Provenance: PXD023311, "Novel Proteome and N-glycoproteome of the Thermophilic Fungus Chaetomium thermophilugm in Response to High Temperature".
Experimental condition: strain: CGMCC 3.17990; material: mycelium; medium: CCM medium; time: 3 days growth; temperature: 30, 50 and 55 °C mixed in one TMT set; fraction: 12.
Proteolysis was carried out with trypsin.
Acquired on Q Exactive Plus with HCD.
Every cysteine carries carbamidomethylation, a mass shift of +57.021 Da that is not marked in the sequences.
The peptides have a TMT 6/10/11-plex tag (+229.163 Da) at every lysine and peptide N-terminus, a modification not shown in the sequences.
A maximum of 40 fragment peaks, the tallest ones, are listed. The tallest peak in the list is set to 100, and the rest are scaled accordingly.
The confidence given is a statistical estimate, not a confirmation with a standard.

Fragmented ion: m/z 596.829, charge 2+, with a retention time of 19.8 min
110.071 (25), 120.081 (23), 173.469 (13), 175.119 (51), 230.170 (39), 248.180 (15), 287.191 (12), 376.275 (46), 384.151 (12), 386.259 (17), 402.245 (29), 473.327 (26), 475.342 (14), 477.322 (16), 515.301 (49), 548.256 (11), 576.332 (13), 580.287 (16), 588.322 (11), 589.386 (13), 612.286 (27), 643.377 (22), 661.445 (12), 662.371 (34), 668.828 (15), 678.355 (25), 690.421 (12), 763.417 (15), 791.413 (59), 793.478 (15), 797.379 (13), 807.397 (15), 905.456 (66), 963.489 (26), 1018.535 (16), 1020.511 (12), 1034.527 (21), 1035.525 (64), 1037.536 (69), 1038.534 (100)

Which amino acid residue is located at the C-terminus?
R, that is, arginine.

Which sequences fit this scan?
GVEFENLR - 99%

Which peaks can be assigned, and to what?
120.081 immonium F; 175.119 y1; 230.170 cleaved tag; 287.191 b1; 386.259 b2; 402.245 y3; 515.301 b3; 662.371 b4; 678.355 y5; 763.417 a5; 791.413 b5; 807.397 y6; 905.456 b6; 1018.535 b7

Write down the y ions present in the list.
y1, y3, y5 and y6.

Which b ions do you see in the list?
b1, b2, b3, b4, b5, b6 and b7.